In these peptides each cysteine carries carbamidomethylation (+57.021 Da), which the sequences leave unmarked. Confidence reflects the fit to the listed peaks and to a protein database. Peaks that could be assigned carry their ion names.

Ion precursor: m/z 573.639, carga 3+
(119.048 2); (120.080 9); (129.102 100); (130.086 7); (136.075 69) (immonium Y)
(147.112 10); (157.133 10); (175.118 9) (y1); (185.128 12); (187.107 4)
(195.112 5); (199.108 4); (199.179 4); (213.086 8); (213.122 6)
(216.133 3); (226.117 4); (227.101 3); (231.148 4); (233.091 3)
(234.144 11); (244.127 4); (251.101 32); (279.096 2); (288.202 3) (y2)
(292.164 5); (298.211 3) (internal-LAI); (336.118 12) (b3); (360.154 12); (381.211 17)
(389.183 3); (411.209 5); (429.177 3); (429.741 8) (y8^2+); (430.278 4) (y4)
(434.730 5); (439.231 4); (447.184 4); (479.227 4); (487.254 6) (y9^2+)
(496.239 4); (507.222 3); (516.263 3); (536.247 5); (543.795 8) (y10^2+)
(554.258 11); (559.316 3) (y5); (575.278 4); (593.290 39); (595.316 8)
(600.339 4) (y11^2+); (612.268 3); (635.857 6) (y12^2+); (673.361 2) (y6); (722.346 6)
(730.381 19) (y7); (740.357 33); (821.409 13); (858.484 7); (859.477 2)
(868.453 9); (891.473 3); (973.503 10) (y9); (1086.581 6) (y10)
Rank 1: DGYLAILDKGNEAAIR
Probability: 0.99
Alternatives: -
PTMs: none
Calculated monoisotopic mass: 1717.8999 Da
Matched intensity: 27%
Cleavages seen: 12 of 15
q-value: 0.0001
Species: Nitrospira moscoviensis
Measured neutral mass: 1717.895 Da

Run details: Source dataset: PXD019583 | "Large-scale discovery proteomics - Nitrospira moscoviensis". The sample analysed here came from Nitrospira moscoviensis. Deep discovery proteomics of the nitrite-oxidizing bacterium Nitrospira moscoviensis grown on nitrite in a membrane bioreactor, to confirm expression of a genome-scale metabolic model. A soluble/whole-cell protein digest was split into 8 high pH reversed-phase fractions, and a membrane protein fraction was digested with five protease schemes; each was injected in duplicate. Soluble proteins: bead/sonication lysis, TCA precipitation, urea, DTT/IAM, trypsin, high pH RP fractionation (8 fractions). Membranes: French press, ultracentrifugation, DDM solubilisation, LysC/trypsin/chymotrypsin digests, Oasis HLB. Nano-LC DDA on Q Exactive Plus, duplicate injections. The sample was digested using trypsin.